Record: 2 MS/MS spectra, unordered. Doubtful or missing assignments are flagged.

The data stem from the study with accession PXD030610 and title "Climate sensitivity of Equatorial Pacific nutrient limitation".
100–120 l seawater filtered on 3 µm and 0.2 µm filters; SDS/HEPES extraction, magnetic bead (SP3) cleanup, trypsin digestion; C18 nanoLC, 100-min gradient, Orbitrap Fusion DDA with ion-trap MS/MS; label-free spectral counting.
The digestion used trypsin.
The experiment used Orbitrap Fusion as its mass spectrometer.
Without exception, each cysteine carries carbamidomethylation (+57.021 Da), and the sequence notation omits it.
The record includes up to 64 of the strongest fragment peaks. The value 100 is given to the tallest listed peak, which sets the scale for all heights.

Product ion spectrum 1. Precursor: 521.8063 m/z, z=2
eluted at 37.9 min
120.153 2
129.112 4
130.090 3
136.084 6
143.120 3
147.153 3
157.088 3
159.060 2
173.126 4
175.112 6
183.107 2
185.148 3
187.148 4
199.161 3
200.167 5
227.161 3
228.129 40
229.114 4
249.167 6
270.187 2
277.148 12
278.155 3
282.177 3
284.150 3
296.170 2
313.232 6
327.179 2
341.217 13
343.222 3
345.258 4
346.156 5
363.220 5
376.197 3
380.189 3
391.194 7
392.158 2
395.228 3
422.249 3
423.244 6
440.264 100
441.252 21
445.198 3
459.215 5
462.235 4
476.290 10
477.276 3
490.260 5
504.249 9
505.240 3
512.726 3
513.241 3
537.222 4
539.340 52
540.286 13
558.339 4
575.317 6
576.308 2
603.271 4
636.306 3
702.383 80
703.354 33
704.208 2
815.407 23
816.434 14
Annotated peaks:
ion	m/z
immonium R	129.112
y1	175.112
b3	228.129
b4	341.217
y3	343.222
y4-H2O	422.249
y4-NH3	423.244
y4	440.264
y5	539.340
y6	702.383
Sequence: GGLLYVPPAR
Est. probability: 99%
Also possible: -
Calculated mass: 1041.5971 Da | Stretches of unproven order: G1-L3, P8-A9

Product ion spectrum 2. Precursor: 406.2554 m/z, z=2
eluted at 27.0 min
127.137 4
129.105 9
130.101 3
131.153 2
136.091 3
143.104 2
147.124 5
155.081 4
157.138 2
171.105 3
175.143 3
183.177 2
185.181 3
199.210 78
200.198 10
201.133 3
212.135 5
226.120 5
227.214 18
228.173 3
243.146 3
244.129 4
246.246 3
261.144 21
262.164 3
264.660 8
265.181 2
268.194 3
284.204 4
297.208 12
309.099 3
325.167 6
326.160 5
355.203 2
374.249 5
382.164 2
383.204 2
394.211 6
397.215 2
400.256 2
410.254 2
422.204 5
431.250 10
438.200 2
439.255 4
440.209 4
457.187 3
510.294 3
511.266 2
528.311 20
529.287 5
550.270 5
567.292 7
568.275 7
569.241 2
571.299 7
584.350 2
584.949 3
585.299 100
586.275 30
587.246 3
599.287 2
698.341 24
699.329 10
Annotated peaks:
ion	m/z
y1-H2O	129.105
y2-H2O	243.146
y2-NH3	244.129
y5++	264.660
b3	284.204
y3	374.249
y4	431.250
y5	528.311
Sequence: LLGPGLNK
Est. probability: 70%
Also possible: -